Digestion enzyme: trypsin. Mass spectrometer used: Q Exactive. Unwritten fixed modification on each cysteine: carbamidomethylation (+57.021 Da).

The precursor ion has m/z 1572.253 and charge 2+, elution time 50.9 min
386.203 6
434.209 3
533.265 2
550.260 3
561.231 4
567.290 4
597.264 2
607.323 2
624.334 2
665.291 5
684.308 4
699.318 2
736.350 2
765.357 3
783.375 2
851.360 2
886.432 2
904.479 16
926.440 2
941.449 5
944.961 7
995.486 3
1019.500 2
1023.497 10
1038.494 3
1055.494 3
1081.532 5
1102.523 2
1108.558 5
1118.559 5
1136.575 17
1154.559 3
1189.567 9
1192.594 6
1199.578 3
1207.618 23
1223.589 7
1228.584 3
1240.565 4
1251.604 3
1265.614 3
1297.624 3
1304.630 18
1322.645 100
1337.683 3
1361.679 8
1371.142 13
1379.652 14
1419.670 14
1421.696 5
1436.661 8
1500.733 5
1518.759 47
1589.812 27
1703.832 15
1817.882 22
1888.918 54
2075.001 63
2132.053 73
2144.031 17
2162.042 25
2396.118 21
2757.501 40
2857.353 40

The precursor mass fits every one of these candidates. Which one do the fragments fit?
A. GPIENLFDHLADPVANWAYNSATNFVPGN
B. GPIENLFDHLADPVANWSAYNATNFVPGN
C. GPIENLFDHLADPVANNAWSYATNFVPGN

Answer: C

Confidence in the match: almost certain, 99%
Peak labels: 1322.645 (b12+), 2075.001 (b19+), 1888.918 (b18+), 1518.759 (b14+), 2857.353 (b26+), 1589.812 (b15+), 2162.042 (b20+), 1207.618 (b11+), 1817.882 (b17+), 2396.118 (b22+), 1304.630 (b12-H2O+), 2144.031 (b20-H2O+), 1136.575 (b10+), 1703.832 (b16+), 1379.652 (b25++), 1419.670 (b13+), 1371.142 (b25-NH3++), 1023.497 (b9+), 1189.567 (b22-H2O++), 944.961 (b18++), 386.203 (y4+), 1500.733 (b14-H2O+), 1118.559 (b10-H2O+), 1081.532 (b20++), 1240.565 (b23-NH3++), 567.290 (internal-PVANNA), 533.265 (y5+), 624.334 (b6+), 886.432 (b8+)